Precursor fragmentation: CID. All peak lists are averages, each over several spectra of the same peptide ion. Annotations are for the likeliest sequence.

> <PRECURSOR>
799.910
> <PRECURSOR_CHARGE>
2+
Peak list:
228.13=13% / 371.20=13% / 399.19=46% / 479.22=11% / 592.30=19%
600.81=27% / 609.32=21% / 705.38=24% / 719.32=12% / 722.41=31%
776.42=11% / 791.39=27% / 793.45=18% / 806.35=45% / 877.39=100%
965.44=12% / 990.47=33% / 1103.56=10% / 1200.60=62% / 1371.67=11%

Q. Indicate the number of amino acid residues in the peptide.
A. Number of residues: 15.

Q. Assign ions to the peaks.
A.
- y6+, 719.32
- y7+, 806.35
- y8+, 877.39
- y9+, 990.47
- y10+, 1103.56
- y11+, 1200.60
- y11++, 600.81
- y13+, 1371.67
- b2+, 228.13
- b4+, 399.19
- b6+, 609.32
- b7+, 722.41
- b8+, 793.45
- b5-NH3+, 479.22
- b6-NH3+, 592.30
- b7-NH3+, 705.38
- b8-NH3+, 776.42
- a4+, 371.20
- parent-NH3++, 791.39

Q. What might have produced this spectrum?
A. NLGNPLIASQEEASR (confidence 99%)

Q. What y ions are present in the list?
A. y6, y7, y8, y9, y10, y11 and y13.

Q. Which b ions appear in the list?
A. b2, b4, b6, b7 and b8.

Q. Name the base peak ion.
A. m/z 877.39 corresponds to y8+, i.e. the last 8 residues (ASQEEASR), charge 1+.